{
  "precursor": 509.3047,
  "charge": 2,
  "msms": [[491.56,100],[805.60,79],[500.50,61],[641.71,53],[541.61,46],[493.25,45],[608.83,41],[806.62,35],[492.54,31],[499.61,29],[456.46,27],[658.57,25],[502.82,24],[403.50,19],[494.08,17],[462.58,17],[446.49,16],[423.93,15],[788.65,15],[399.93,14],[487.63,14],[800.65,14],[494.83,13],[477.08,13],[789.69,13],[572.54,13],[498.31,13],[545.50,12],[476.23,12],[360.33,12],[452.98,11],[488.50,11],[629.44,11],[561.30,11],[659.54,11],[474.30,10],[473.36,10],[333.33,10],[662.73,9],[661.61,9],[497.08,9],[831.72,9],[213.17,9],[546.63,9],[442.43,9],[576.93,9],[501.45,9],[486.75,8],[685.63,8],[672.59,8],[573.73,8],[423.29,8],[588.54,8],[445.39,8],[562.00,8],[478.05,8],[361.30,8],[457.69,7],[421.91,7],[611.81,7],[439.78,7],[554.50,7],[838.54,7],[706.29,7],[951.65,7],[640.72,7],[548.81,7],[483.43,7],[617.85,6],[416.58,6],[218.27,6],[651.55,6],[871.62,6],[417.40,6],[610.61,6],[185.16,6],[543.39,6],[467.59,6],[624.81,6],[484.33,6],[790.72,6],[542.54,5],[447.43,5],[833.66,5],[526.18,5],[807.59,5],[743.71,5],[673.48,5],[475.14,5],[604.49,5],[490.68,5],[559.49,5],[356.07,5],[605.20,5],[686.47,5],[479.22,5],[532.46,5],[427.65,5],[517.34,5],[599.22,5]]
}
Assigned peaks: 218.27 = y2, 333.33 = y3, 446.49 = y4, 545.50 = y5, 658.57 = y6, 805.60 = y7, 403.50 = y7 2+, 452.98 = y8 2+, 213.17 = b2, 360.33 = b3, 473.36 = b4, 572.54 = b5, 685.63 = b6, 800.65 = b7, 871.62 = b8, 554.50 = b5-H2O, 500.50 = precursor-H2O 2+, 447.43 = y4 isotope, 659.54 = y6 isotope, 806.62 = y7 isotope
Rank 1: LVM[Oxidation]LVLDAK
Reliability: 0.99
Monoisotopic mass: 1016.5940 Da
Error: +0.8 ppm
Intensity explained: 28%
From protein: Peroxin/Ferlin domain-containing protein (SELMODRAFT_447723, D8T1T1)
Protein positions: 1636-1644

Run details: Species sampled: Selaginella moellendorffii. The sample was digested using trypsin. MS instrument: Orbitrap Fusion Lumos. Fragment masses are of low resolution, good to about 0.5 m/z.